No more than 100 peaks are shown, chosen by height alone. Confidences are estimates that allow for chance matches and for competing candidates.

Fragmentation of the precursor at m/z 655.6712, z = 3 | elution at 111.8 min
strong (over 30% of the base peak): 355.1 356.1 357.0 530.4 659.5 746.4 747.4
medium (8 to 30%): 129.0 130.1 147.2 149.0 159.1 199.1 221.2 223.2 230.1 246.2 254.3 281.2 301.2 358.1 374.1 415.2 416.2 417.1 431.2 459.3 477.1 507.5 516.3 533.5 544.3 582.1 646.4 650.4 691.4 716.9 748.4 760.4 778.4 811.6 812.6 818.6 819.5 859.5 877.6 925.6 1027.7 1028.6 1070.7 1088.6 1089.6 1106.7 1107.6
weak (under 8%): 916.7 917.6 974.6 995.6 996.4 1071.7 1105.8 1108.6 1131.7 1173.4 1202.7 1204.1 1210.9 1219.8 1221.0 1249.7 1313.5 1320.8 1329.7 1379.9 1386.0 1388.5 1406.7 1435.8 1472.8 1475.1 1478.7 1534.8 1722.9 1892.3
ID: GPFEIFSVGGDLSEANVVK
Conf.: very high
Monoisotopic mass: 1963.9891 Da; Order not fixed by the main ion series: G1-E4, N16-V17
Peak annotations:
y1-NH3: 130.1
y1: 147.2
y2: 246.2
b4: 431.2
y4: 459.3
y10-H2O++: 507.5
y10++: 516.3
y5: 530.4
b5: 544.3
y6: 659.5
b6: 691.4
y7: 746.4
y7 M+1: 747.4
b7-H2O: 760.4
b7: 778.4
y8: 859.5
b8: 877.6
y9: 974.6
y11: 1088.6
y11 M+1: 1089.6
b11: 1106.7
b11 M+1: 1107.6
y15: 1534.8

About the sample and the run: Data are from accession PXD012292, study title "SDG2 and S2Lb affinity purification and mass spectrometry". Biological source: Arabidopsis thaliana. Recorded for this sample: material: seedlings; time: 10 days old. Digestion enzyme: trypsin. The peptides were measured on Orbitrap Fusion. Fragments were measured at unit resolution, so match them within 0.5 m/z.